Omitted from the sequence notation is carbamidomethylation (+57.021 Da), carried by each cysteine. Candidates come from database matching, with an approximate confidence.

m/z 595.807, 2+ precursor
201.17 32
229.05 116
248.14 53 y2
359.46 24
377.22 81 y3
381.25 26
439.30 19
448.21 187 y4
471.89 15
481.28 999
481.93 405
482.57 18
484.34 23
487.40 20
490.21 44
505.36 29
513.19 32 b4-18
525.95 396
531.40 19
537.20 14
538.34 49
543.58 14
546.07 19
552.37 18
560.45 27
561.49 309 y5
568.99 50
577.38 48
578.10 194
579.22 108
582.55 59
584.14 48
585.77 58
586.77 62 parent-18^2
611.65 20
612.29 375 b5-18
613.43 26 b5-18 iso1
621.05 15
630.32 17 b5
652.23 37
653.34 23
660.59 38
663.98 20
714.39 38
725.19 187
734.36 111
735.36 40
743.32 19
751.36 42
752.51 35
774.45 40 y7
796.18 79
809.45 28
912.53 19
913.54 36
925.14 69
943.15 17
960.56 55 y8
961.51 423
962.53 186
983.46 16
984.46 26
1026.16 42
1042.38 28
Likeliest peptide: ETWNVIAETK, probability 99%
Chemical formula: C53H83N13O18
Explained intensity: 22%
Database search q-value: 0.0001
Neutral mass: 1189.599 Da

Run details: Sample from Verticillium longisporum. The sample: strain: Vl43; material: culture supernatant (exoproteome); medium: simulated xylem medium; time: 4 days in test medium after 4 days pre-culture. Digestion: trypsin. MS instrument: LTQ Orbitrap Velos | fragmentation: CID. Fragments were measured at unit resolution, so match them within 0.5 m/z.